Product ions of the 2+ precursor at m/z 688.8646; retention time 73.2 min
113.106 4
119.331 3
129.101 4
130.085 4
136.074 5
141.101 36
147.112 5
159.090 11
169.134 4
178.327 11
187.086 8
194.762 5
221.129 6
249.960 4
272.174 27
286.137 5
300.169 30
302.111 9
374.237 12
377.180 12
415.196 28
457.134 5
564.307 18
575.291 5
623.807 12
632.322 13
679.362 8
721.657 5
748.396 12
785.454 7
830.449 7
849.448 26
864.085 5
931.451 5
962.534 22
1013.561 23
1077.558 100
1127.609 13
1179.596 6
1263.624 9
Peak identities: y1 147.112, y3 374.237, y6 748.396, y7 849.448, y8 962.534, y9 1077.558, y10 1263.624, y10^2+ 632.322, b2 300.169, b3 415.196, y1-18 129.101, y1-17 130.085, y7-64 785.454, y9-64 1013.561, y10-17^2+ 623.807, a2 272.174, internal WD 302.111, imm(W) 159.090
Best hit: IWDLTM[Oxidation]NINLK
Confidence in the match: almost certain
Other contenders: nothing close
Mods: oxidation on M6
Theoretical neutral mass: 1375.7170 Da
Error: -1.7 ppm
Intensity explained: 66%
Bond coverage: 7 of 10

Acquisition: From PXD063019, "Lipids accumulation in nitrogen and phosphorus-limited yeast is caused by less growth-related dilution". The study covers Yarrowia lipolytica and Rhodotorula toruloides. Experimental condition: strain: IFO0880; material: cells; method: label-free data-dependent acquisition, Orbitrap Fusion Lumos. The enzyme used for digestion was trypsin. The fragments were produced by HCD.